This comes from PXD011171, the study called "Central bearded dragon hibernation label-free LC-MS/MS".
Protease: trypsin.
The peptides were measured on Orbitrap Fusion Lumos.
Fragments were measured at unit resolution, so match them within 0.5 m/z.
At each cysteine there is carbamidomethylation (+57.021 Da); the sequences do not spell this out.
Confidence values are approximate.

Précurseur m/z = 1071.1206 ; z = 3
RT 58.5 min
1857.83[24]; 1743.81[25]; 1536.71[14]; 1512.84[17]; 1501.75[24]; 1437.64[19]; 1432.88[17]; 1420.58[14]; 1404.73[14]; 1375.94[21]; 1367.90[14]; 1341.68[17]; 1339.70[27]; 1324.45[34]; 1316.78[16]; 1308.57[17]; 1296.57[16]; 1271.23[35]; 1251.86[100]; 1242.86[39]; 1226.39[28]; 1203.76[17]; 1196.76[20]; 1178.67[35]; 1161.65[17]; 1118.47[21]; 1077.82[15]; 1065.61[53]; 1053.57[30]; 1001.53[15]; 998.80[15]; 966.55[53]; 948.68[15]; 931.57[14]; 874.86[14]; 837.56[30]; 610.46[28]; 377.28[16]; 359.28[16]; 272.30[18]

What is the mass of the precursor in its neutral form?
M = (m/z − 1.00728) × 3 = 3210.340 Da.

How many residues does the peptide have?
Number of residues: 27.

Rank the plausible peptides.
SVCDTFPSYCHNGGQCYLVENLGAFCR - very strong, 99%

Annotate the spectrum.
mz,ion
610.46,y5
837.56,y7
966.55,y8
1065.61,y9
1178.67,y10
1341.68,y11
1501.75,y12
1743.81,y15
1857.83,y16
1077.82,y18²⁺
1251.86,y21²⁺
1375.94,y23²⁺
1161.65,y10-NH3
1242.86,y21-H2O²⁺